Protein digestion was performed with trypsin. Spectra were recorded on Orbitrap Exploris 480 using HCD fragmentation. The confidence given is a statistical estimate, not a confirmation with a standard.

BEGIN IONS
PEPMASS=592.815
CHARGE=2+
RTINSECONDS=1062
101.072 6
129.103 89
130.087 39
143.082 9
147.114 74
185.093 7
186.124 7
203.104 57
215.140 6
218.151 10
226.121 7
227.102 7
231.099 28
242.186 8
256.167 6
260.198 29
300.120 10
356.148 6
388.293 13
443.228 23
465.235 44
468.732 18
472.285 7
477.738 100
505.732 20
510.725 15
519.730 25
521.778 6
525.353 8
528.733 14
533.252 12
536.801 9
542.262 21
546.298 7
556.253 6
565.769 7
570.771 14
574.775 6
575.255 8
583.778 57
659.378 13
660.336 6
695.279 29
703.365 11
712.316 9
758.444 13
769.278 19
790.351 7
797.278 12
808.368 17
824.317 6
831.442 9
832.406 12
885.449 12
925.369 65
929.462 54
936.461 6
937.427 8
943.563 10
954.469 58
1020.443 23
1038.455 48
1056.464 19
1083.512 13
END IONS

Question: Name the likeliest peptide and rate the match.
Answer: AALPEEIQDAK, 99%

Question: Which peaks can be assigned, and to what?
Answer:
- 129.103: y1-H2O
- 147.114: y1
- 929.462: y8
- 465.235: y8++
- 130.087: y1-NH3
- 443.228: y4-H2O
- 832.406: y7
- 703.365: y6
- 218.151: y2
- 712.316: int PEEIQD
- 143.082: b2
- 521.778: y9++
- 101.072: immonium Q
- 356.148: int PEE
- 256.167: b3

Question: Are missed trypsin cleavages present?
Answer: No site was missed.

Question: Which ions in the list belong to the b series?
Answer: b2 and b3.

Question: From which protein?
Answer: Archaeal/vacuolar-type H+-ATPase subunit H (DEACI_0853, A0A8S0W506), residues 46 to 56.